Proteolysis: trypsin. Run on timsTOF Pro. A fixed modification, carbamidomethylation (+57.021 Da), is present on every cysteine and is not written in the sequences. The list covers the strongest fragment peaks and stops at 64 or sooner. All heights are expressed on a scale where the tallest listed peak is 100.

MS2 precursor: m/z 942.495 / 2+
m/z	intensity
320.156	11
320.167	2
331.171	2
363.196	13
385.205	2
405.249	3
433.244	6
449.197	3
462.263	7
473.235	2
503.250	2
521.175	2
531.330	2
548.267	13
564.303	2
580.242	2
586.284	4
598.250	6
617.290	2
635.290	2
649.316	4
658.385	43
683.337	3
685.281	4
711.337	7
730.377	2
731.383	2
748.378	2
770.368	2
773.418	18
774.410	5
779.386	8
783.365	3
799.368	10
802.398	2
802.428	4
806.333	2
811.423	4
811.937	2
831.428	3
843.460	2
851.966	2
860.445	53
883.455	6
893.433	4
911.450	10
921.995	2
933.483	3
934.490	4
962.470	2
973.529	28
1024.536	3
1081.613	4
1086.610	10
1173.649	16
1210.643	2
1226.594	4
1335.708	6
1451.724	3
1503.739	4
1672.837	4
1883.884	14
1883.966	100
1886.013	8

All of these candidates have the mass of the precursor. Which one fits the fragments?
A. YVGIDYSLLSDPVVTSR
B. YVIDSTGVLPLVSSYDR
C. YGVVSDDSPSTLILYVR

Answer: A (YVGIDYSLLSDPVVTSR). Series b and y, matched ions: 17 for A, 1 for B and 2 for C.

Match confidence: confident, 99%
Identified fragments: {"b(3)+": 320.156, "y(3)+": 363.196, "internal VGID": 385.205, "a(4)+": 405.249, "b(4)+": 433.244, "y(4)+": 462.263, "b(5)+": 548.267, "y(6)+": 658.385, "a(6)+": 683.337, "b(6)+": 711.337, "y(7)+": 773.418, "y(14)-NH3++": 774.410, "y(15)-H2O++": 802.428, "y(15)++": 811.423, "y(16)-H2O++": 851.966, "y(8)+": 860.445, "a(8)+": 883.455, "b(8)-H2O+": 893.433, "b(8)+": 911.450, "p-H2O++": 933.483, "y(9)+": 973.529, "b(9)+": 1024.536, "y(10)+": 1086.610, "y(11)+": 1173.649, "b(11)+": 1226.594, "y(13)+": 1451.724, "p+": 1883.966}